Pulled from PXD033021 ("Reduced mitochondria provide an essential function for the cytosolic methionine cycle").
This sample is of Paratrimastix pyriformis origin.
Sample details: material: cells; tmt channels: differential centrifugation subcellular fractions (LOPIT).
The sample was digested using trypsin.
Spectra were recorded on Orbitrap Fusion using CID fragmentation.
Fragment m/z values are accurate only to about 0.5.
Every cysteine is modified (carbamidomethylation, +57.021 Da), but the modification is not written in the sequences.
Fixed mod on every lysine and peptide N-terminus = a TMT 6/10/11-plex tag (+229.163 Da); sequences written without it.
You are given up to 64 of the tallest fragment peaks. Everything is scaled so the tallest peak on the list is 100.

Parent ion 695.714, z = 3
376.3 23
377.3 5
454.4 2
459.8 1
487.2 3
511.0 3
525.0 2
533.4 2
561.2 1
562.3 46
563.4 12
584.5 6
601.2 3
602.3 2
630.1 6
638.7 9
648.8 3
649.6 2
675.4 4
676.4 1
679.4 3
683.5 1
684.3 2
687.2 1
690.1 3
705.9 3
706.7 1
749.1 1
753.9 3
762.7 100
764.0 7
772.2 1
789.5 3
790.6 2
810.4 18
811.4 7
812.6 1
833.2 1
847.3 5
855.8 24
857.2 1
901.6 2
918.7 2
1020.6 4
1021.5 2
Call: AYQSMPLFENLWK (0.99)
Mods: only the fixed ones
Elemental formula: C93[13C]8H151N19[15N]2O24S
Share of listed intensity explained: 81%
Organism: Paratrimastix pyriformis
Observed mass: 2084.120 Da
Marked peaks: 376.3 (y1); 377.3 (y1 M+1); 511.0 (b7^2); 562.3 (y2); 563.4 (y2 M+1); 584.5 (b8^2); 638.7 (y8^2); 648.8 (b9^2); 675.4 (y3); 676.4 (y3 M+1); 679.4 (b4); 705.9 (b10^2); 762.7 (b11^2); 789.5 (y4); 790.6 (y4 M+1); 810.4 (b5); 855.8 (b12^2); 1020.6 (b7); 1021.5 (b7 M+1)